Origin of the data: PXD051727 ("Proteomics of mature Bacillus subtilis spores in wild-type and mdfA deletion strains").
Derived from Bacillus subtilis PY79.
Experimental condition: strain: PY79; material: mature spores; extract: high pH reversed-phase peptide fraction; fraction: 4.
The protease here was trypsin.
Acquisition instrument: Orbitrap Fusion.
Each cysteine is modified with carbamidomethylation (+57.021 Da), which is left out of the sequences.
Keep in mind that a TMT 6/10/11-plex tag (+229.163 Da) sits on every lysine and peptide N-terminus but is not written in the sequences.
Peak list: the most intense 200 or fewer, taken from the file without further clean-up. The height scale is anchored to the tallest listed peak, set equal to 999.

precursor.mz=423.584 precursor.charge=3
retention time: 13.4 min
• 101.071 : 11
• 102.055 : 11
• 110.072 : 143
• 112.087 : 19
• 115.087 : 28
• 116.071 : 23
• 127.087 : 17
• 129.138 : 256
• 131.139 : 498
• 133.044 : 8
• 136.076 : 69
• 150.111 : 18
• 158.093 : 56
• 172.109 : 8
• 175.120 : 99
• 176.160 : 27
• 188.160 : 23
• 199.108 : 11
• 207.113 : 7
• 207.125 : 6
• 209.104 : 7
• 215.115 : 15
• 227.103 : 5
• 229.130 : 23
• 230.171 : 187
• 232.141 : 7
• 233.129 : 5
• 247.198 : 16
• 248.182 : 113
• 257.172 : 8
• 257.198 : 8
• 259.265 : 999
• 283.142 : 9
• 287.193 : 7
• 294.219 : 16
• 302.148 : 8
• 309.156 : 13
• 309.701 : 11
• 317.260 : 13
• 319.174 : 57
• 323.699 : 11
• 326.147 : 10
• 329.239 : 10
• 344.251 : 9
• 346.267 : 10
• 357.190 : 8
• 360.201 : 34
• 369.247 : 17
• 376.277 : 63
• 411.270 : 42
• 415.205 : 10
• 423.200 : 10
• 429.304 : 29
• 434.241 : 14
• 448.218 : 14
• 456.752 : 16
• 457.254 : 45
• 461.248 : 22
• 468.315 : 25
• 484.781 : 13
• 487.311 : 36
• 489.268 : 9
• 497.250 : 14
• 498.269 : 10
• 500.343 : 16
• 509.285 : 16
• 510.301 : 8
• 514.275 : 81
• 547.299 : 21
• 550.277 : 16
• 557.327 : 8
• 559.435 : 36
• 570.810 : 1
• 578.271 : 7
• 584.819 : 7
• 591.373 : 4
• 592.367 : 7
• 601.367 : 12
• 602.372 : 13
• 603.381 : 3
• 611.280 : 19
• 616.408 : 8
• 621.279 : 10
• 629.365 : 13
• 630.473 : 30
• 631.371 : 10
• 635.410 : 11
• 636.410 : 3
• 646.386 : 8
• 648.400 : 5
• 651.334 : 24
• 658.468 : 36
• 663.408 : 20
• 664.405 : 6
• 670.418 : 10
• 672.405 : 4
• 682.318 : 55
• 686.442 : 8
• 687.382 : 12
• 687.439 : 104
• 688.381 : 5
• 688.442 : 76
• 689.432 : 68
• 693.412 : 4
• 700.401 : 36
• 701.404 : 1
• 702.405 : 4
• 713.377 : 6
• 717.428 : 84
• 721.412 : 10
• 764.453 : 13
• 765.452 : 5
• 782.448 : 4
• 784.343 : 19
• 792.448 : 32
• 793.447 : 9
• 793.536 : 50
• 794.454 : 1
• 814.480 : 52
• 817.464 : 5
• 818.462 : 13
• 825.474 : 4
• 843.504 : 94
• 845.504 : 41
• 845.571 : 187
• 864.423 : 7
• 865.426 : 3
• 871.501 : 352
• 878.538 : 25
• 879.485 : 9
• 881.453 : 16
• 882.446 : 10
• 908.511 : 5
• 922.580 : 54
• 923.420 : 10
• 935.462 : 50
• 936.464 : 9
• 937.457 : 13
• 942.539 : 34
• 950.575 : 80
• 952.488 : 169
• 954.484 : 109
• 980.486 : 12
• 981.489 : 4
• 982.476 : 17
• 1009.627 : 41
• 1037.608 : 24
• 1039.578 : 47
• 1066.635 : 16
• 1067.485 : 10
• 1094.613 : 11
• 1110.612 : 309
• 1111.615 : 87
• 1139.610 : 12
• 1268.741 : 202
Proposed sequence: KAYESGR [90%]
Modified residues: only the fixed ones
Calculated monoisotopic mass: 1267.7290 Da
Share of listed intensity explained: 30%
Protein match: DNA gyrase subunit A (gyrA, P05653)
Taxon: Bacillus subtilis
Observed mass: 1267.730 Da
Stretches of unproven order: none
Assignments: 102.055: imm(E) | 112.087: imm(R-NH3) | 129.138: tag reporter | 131.139: tag reporter | 136.076: imm(Y) | 158.093: y1-NH3 | 175.120: y1 | 215.115: y2-NH3 | 230.171: cleaved tag | 232.141: y2 | 294.219: b1++ | 302.148: y3-NH3 | 319.174: y3 | 411.270: b3++ | 448.218: y4 | 510.301: b5-H2O++ | 559.435: a1 | 611.280: y5 | 630.473: a2 | 658.468: b2 | 682.318: y6 | 793.536: a3 | 922.580: a4 | 950.575: b4 | 1037.608: b5 | 1268.741: p